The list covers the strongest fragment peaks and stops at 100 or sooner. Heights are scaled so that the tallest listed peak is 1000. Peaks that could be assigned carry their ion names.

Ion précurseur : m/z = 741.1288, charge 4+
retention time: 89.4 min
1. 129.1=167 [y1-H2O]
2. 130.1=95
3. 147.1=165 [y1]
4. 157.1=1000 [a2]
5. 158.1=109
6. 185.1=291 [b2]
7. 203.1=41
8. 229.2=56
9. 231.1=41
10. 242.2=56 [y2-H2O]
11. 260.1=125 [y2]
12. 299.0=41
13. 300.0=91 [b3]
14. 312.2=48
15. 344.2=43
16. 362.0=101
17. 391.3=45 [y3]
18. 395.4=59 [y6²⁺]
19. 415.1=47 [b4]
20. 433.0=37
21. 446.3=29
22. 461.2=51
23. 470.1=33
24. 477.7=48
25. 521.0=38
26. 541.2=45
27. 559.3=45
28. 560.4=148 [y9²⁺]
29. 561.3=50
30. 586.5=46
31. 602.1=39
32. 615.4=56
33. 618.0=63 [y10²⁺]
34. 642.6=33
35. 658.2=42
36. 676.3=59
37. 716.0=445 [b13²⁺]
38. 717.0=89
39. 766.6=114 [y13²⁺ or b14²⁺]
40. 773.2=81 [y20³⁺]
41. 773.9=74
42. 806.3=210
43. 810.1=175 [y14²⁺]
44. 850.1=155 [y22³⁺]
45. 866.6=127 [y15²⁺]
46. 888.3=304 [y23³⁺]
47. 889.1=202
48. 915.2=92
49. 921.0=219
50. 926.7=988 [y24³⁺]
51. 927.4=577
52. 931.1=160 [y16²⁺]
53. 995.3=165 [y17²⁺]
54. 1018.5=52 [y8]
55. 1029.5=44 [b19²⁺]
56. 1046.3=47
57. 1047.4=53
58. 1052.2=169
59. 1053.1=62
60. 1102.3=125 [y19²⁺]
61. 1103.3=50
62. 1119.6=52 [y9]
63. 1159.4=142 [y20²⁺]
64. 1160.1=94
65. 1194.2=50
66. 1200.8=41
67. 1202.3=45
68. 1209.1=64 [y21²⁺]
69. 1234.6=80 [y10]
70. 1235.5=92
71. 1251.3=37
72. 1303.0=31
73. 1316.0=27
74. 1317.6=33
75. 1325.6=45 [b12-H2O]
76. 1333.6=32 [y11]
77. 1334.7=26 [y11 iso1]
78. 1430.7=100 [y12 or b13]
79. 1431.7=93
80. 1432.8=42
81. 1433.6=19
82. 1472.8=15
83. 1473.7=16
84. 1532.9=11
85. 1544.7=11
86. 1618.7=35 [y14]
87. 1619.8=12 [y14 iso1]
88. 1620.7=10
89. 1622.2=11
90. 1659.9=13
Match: ALDDMVNTLKEISTPVDTNDRELMLK (prob. 0.99)
Modifications: none
Molecular formula: C125H213N33O45S2
Calculated mass: 2960.4835 Da
Explained intensity: 61%
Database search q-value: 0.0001
Measured neutral mass: 2960.486 Da

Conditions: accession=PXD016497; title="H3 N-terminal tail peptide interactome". Source species: Xenopus laevis. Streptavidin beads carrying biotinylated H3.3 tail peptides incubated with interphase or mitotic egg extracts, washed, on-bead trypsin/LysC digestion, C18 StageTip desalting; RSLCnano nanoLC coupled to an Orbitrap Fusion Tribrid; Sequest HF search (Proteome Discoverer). Sample details: material: egg extract; extract: biotinylated H3.3 N-terminal tail peptide pull-down, streptavidin beads. Digested with trypsin. Fragmented using HCD. The fragment scans are low resolution (about ±0.5 m/z).